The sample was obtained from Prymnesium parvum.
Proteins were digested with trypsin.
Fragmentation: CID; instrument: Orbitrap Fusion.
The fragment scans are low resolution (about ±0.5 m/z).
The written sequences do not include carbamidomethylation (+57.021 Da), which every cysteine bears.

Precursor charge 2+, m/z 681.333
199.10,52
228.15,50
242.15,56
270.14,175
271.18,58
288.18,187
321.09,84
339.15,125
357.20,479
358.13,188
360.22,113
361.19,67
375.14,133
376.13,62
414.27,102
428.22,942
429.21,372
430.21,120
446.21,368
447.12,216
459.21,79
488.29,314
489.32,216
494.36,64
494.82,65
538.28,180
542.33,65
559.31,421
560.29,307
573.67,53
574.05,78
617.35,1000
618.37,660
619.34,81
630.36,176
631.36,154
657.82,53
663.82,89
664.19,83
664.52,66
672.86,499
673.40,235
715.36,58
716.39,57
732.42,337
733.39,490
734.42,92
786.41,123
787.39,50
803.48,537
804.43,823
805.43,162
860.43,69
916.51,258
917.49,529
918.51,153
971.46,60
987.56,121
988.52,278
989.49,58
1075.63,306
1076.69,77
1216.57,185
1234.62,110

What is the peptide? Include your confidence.
(ac)-SSASALADEQGRK
Estimated confidence: almost certain, 99%

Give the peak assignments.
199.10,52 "b2-18"
228.15,50 "n/a"
242.15,56 "n/a"
270.14,175 "b3-18"
271.18,58 "n/a"
288.18,187 "b3"
321.09,84 "n/a"
339.15,125 "n/a"
357.20,479 "b4-18"
358.13,188 "n/a"
360.22,113 "y3"
361.19,67 "n/a"
375.14,133 "b4"
376.13,62 "n/a"
414.27,102 "n/a"
428.22,942 "b5-18"
429.21,372 "b5-18 isotope"
430.21,120 "n/a"
446.21,368 "b5"
447.12,216 "n/a"
459.21,79 "n/a"
488.29,314 "y4"
489.32,216 "n/a"
494.36,64 "y9^2"
494.82,65 "n/a"
538.28,180 "y10^2"
542.33,65 "n/a"
559.31,421 "b6"
560.29,307 "n/a"
573.67,53 "n/a"
574.05,78 "n/a"
617.35,1000 "y5"
618.37,660 "n/a"
619.34,81 "n/a"
630.36,176 "b7"
631.36,154 "n/a"
657.82,53 "n/a"
663.82,89 "n/a"
664.19,83 "n/a"
664.52,66 "n/a"
672.86,499 "n/a"
673.40,235 "n/a"
715.36,58 "y6-17"
716.39,57 "n/a"
732.42,337 "y6"
733.39,490 "n/a"
734.42,92 "n/a"
786.41,123 "y7-17"
787.39,50 "y7-17 isotope"
803.48,537 "y7"
804.43,823 "n/a"
805.43,162 "n/a"
860.43,69 "n/a"
916.51,258 "y8"
917.49,529 "n/a"
918.51,153 "n/a"
971.46,60 "n/a"
987.56,121 "y9"
988.52,278 "n/a"
989.49,58 "n/a"
1075.63,306 "n/a"
1076.69,77 "n/a"
1216.57,185 "n/a"
1234.62,110 "n/a"

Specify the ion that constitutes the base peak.
The peak at m/z 617.35 is y5: the last 5 residues (EQGRK), charge 1+.

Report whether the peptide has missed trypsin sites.
No cut occurred after R12, so the count is 1.

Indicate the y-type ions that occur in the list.
y3, y4, y5, y6, y7, y8, y9 and y10.

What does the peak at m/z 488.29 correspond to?
The ion at m/z 488.29 is y4, corresponding to the last 4 residues (QGRK), charge 1+.